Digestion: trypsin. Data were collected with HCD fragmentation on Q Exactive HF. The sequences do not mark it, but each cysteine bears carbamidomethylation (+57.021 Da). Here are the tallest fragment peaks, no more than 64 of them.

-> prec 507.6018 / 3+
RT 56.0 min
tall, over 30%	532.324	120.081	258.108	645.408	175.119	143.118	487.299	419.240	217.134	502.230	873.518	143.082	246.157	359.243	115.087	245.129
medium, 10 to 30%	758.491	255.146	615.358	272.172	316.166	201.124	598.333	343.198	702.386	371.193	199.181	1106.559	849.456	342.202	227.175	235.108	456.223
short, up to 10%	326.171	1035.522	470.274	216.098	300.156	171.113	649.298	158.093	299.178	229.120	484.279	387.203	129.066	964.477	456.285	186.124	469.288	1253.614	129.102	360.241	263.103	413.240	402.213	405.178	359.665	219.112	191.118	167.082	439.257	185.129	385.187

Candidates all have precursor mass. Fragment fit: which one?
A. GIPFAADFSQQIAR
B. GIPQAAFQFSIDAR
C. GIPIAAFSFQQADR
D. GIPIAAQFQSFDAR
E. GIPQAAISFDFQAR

Select A (GIPFAADFSQQIAR). Matching b and y ions: 12 for A, 4 for B, 4 for C, 4 for D and 4 for E.

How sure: firm, 99%
What each peak is:
m/z 120.081: imm. F
m/z 143.118: a(2)
m/z 158.093: y(1)-NH3
m/z 171.113: b(2)
m/z 175.119: y(1)
m/z 246.157: y(2)
m/z 316.166: int(PFA)
m/z 359.243: y(3)
m/z 387.203: int(PFAA)
m/z 405.178: int(FAAD)
m/z 469.288: y(4)-H2O
m/z 470.274: y(4)-NH3
m/z 487.299: y(4)
m/z 502.230: int(PFAAD)
m/z 598.333: y(5)-NH3
m/z 615.358: y(5)
m/z 649.298: int(PFAADF)
m/z 702.386: y(6)
m/z 849.456: y(7)
m/z 964.477: y(8)
m/z 1035.522: y(9)
m/z 1106.559: y(10)
m/z 1253.614: y(11)
Probable co-eluting peptide: AADLLLFPR, 2+, precursor 508.30. Ions: b(2) 143.082, b(3) 258.108, y(2) 272.172, b(4) 371.193, y(3) 419.240, b(5) 484.279, y(4) 532.324, y(5) 645.408, y(6) 758.491, y(7) 873.518